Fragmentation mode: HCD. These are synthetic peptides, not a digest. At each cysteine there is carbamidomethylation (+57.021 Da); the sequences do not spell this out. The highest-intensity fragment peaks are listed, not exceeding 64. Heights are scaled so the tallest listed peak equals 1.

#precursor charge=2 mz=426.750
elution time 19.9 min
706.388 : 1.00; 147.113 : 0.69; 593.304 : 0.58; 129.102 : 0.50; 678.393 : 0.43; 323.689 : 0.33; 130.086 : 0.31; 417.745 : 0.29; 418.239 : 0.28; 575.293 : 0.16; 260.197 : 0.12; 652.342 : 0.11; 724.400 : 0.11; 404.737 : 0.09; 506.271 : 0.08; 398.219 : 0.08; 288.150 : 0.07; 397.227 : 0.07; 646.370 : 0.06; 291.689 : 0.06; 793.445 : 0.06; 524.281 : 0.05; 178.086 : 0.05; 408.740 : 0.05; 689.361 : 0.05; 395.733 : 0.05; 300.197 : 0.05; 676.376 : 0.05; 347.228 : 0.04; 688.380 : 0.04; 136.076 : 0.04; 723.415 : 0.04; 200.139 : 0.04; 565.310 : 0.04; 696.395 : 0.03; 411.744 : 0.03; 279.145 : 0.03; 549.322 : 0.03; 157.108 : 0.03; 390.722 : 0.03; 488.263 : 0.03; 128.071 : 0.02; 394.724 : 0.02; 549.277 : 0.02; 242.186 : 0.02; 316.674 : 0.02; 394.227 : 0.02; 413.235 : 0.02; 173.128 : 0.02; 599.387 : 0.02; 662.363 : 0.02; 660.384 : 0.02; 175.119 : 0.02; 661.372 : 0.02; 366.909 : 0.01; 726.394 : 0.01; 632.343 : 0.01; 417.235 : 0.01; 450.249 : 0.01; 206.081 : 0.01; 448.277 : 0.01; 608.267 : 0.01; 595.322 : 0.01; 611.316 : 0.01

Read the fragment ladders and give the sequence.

Neutral precursor mass: 851.485 Da, from m/z 426.750 at charge 2+.

Here is the y series, read from the C-terminus and starting from water plus a proton (19.018):
y1 147.113: +128.095 = K
y2 260.197: +113.084 = L/I
y3 347.228: +87.031 = S
y4 448.277: +101.049 = T
y5 549.322: +101.045 = T
y6 696.395: +147.073 = F
Going from the last y ion to the whole peptide (MH+): 156.10 = R

b series read N-terminus first; origin at a proton (1.007):
b 506.271: +505.264 = a stretch of undetermined residues
b 593.304: +87.033 = S
b 706.388: +113.084 = L/I
MH+ less water exceeds the last b ion by 128.09, corresponding to K

Result: RFTTSLK, 851.487 Da (calculated). These steps cannot tell L from I.

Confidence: 0.99
Peak annotations: 147.113 [y1]; 260.197 [y2]; 347.228 [y3]; 448.277 [y4]; 549.322 [y5]; 696.395 [y6]; 506.271 [b4]; 593.304 [b5]; 706.388 [b6]; 129.102 [y1-H2O]; 130.086 [y1-NH3]; 242.186 [y2-H2O]; 488.263 [b4-H2O]; 575.293 [b5-H2O]; 288.150 [b5-H2O++]; 688.380 [b6-H2O]; 689.361 [b6-NH3]; 565.310 [a5]; 678.393 [a6]; 417.745 [precursor-H2O++]; 418.239 [precursor-NH3++]